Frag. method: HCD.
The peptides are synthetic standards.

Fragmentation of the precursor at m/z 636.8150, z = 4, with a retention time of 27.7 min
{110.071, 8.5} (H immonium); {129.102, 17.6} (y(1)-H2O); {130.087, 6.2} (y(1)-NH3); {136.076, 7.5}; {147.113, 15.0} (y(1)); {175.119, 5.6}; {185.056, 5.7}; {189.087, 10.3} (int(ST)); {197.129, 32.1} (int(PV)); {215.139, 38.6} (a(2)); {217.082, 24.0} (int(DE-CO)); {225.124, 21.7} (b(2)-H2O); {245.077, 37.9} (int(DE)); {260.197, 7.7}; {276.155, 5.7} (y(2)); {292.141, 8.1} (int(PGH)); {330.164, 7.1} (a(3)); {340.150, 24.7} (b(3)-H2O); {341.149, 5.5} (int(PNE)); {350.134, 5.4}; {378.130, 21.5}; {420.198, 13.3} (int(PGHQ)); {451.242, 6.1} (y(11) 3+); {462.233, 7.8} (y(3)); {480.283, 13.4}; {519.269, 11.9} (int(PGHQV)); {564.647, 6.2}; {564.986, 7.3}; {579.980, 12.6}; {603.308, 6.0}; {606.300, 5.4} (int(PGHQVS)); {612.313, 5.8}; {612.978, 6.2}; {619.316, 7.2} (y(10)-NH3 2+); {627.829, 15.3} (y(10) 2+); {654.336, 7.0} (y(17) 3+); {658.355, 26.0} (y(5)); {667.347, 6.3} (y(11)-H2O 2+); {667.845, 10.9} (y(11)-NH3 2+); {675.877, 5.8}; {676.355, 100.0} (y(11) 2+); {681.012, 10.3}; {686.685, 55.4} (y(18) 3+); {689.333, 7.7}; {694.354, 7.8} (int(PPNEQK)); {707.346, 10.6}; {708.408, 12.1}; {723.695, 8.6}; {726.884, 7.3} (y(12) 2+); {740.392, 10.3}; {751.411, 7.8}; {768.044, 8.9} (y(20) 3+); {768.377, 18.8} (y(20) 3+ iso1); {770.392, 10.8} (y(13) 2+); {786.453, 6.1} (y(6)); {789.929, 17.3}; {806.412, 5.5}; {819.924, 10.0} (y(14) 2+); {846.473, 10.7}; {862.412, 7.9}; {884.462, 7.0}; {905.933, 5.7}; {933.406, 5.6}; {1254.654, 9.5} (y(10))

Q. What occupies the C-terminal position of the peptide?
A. K, lysine.

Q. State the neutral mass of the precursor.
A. 2543.231 Da, which is the difference m/z − 1.00728 multiplied by 4.

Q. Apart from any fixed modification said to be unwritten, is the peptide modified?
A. Negative.

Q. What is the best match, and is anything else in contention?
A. ELDEPGHQVSTPPNEQKPVWEK, 99%

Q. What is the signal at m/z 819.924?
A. The annotation at m/z 819.924 is y(14) 2+, which stands for the last 14 residues (VSTPPNEQKPVWEK), charge 2+.

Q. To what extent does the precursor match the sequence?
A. Error +0.7 ppm vs. calculated m/z 636.8146.

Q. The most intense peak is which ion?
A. m/z 676.355: y(11) 2+, the last 11 residues (PPNEQKPVWEK), charge 2+.

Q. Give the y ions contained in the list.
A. y1, y2, y3, y5, y6, y10, y11, y12, y13, y14, y17, y18 and y20.